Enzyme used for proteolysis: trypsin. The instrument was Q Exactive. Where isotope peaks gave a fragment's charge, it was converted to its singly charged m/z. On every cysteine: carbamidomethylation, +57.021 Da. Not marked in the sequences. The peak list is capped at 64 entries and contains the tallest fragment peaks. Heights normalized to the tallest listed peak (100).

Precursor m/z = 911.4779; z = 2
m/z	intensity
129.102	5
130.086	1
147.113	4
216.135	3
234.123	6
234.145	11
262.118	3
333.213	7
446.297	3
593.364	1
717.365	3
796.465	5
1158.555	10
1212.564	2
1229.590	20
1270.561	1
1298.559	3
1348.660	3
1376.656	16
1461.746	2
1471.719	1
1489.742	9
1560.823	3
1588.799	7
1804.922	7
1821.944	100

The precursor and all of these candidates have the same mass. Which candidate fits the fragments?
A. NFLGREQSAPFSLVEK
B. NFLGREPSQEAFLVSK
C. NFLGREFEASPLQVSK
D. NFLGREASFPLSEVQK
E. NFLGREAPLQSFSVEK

Best fit: B

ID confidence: 99%
Ions assigned:
1821.94,parent
1229.59,b11
1376.66,b12
234.15,y2
1158.56,b10
1489.74,b13
1588.80,b14
333.21,y3
234.12,a2
129.10,y1-H2O
147.11,y1
262.12,b2
446.30,y4
1560.82,y14
1348.66,a12
717.37,b6
216.14,y2-H2O
1212.56,b11-NH3
1461.75,a13
130.09,y1-NH3
593.36,y5
1471.72,b13-H2O